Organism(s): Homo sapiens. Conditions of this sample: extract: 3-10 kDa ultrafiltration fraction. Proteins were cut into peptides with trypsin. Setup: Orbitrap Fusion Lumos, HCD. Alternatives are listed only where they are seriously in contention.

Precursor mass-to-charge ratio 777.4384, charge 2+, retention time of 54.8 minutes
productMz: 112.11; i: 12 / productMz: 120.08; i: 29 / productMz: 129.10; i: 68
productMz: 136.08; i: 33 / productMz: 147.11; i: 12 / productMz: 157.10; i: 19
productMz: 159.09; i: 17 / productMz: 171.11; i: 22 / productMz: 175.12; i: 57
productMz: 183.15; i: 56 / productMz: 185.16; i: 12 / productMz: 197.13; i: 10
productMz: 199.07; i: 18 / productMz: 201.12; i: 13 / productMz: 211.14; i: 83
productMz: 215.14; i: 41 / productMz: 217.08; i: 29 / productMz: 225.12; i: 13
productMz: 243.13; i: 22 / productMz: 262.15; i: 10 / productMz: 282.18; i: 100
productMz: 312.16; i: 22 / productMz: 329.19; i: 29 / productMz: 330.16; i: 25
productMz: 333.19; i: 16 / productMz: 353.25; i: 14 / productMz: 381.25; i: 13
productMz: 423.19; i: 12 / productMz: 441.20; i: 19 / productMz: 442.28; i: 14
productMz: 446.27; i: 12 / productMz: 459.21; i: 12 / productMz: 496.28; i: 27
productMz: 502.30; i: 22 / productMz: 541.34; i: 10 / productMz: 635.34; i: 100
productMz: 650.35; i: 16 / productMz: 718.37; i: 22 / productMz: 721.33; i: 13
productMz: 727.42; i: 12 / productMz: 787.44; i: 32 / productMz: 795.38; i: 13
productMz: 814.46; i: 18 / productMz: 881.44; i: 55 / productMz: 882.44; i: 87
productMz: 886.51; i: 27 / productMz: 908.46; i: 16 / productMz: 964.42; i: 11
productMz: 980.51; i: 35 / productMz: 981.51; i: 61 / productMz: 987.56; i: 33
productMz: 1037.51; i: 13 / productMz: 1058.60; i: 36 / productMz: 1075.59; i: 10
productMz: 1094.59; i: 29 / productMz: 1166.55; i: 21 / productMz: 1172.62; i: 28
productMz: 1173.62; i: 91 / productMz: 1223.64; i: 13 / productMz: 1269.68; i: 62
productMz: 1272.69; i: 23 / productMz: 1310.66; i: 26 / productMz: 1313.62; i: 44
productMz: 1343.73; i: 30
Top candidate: [Delta:H(2)C(2)]-LAAVDATVNQVLASR
Certainty: probable, 85%
Other contenders: none of these (unlikely, 15%)
Monoisotopic mass: 1552.8573 Da
Precursor error: +3.2 ppm
Backbone bonds with an ion: 11 of 14
Species: Homo sapiens
Precursor neutral mass: 1552.862 Da
Explained peaks:
- 112.11: a1
- 175.12: y1
- 183.15: a2
- 211.14: b2
- 262.15: y2
- 282.18: b3
- 333.19: y3
- 353.25: a4
- 381.25: b4
- 446.27: y4
- 496.28: b5
- 650.35: b7-H2O
- 787.44: y7
- 886.51: y8
- 987.56: y9
- 1058.60: y10
- 1173.62: y11
- 1272.69: y12
- 1343.73: y13